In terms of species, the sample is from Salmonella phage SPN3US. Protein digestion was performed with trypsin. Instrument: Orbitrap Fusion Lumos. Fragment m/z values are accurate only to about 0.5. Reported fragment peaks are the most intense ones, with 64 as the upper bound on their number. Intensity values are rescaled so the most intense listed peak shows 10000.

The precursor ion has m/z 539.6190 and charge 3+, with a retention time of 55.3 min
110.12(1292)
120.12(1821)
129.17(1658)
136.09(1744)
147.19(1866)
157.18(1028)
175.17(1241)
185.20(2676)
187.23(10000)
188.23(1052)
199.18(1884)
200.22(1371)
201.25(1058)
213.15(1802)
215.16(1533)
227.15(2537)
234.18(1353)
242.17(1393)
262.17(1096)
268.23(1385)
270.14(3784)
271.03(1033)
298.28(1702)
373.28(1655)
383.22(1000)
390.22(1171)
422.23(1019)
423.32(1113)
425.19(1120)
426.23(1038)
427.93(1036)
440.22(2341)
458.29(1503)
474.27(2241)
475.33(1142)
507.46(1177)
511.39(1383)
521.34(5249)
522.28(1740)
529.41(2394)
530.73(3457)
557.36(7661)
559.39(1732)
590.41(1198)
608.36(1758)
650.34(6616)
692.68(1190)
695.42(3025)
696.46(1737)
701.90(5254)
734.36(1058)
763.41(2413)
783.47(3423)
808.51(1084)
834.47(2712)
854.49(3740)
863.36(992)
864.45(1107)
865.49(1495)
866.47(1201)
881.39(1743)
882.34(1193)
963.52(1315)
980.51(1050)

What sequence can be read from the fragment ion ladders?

The precursor ion (m/z 539.6190, charge 3+) has a neutral mass of 1615.835 Da.

Take water plus a proton (19.018) as the start and read the y series from the C-terminus:
y1 175.17: +156.15 = R
y2 262.17: +87.00 = S
y3 390.22: +128.05 = K/Q
y4 521.34: +131.12 = M
y5 650.34: +129.00 = E
y6 763.41: +113.07 = L/I
y7 834.47: +71.06 = A
y8 963.52: +129.05 = E
MH+ minus the last y ion: 653.32 = an unread stretch

b ladder as read from the N-terminus, with a proton (1.007) as the base:
b2 270.14: +269.13 = possibly L/I + R
b4 458.29: +188.15 = possibly G + M, or S + T
b5 557.36: +99.07 = V
b7 783.47: +226.11 = possibly E + P, or L/I + L/I
b8 854.49: +71.02 = A

Across the two ladders, b 557.36 to the complement of y 963.52: 96.97 = P

Reading, N- to C-terminus: [269.13][188.15]VPEALEM(K/Q)SR (unresolved stretches are given as masses). Read L as L or I.

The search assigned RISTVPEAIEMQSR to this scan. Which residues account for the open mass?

- RI: calculated 269.185, observed 269.13
- ST: calculated 188.080, observed 188.15
Its calculated mass is 1615.835 Da, and the precursor gives 1615.835.

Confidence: 99%
Matched peaks: {"129.17": "a1", "157.18": "y1-H2O", "175.17": "y1", "242.17": "a2", "262.17": "y2", "270.14": "b2", "390.22": "y3", "427.93": "b8++", "458.29": "b4", "521.34": "y4", "522.28": "y4 iso1", "529.41": "a5", "530.73": "y9++", "557.36": "b5", "650.34": "y5", "763.41": "y6", "783.47": "b7", "834.47": "y7", "854.49": "b8", "963.52": "y8"}